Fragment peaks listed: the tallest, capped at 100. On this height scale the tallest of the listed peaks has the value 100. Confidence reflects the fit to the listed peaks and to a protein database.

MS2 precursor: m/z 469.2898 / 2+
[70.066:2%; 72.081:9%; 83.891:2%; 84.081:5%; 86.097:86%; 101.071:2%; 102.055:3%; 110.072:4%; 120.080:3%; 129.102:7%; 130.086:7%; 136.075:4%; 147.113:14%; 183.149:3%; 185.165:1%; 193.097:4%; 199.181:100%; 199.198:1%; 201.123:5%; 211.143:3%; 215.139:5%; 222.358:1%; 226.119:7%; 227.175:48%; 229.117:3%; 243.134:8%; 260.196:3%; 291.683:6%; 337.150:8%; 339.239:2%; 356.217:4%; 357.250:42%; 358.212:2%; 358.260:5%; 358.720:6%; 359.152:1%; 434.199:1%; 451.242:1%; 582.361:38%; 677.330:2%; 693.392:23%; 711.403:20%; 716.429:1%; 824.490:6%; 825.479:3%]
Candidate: LLEPQPLK
P(correct): 99%
Molecular formula: C44H76N10O12 | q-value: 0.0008 | From protein: Serpin domain-containing protein (PSYICH_LOCUS8965, A0A9P0GFL0) | Location: 271-278 | Precursor neutral mass: 936.565 Da | Order not shown by the fragments: P4-Q5
Peak annotations:
a2	199.18
imm(L/I)	86.10
b2	227.18
y3	357.25
y5	582.36
y6-H2O	693.39
y6	711.40
y1	147.11
internal LE	243.13
y1-NH3	130.09
y1-H2O	129.10
internal PQ	226.12
y7	824.49
y5 2+	291.68
internal LE-CO	215.14
imm(K-NH3)	84.08
b3	356.22
internal PL-CO	183.15
internal PL	211.14
y2	260.20
imm(E)	102.06
y3-H2O	339.24
imm(P)	70.07
imm(Q)	101.07

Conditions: The sample was prepared from Psylliodes chrysocephalus. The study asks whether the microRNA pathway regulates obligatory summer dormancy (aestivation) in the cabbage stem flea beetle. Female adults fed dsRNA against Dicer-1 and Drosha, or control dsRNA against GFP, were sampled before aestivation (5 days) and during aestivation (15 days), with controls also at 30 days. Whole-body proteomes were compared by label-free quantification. Digest: trypsin. Note that the data were acquired on Q Exactive with HCD fragmentation.